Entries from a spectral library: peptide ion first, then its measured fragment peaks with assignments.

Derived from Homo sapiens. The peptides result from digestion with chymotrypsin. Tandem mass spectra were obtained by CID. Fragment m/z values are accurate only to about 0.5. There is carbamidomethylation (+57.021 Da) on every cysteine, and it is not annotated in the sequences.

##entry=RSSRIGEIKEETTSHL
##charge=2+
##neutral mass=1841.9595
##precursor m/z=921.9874
# m/z,интенсивность,отнесение
529.34,44,
558.26,42,y5+
622.32,80,y11++
643.42,41,
687.35,73,y6+
691.63,742,
692.40,131,
713.50,45,
723.21,36,
724.99,999,
726.00,94,
731.49,44,
741.34,82,
749.29,36,
769.44,48,b7-NH3+
770.78,47,
778.80,40,
786.43,35,b7+
787.81,65,
788.43,38,
796.98,93,
798.20,38,
806.38,37,
816.40,56,y7+
825.54,42,
826.58,51,
829.92,44,
833.79,70,
834.62,46,
838.79,49,
842.54,130,
843.71,58,
847.79,194,
856.58,354,b15++
857.45,50,
865.60,354,
882.63,79,b8-NH3+
883.57,67,
886.33,34,
889.66,45,
891.07,95,
891.98,54,
892.59,62,
895.34,75,
898.15,72,
899.31,43,
900.11,219,
900.97,54,
903.38,46,
904.39,248,
905.28,127,
906.97,54,
907.59,43,
913.26,404,prec-H2O++
914.00,48,
1027.63,121,b9+
1057.50,52,y9+
1139.53,44,b10-NH3+
1156.66,75,b10+
1243.66,35,y11+
1285.77,36,b11+
1381.58,130,
1382.62,105,
1383.55,39,
Posterior probability: 99%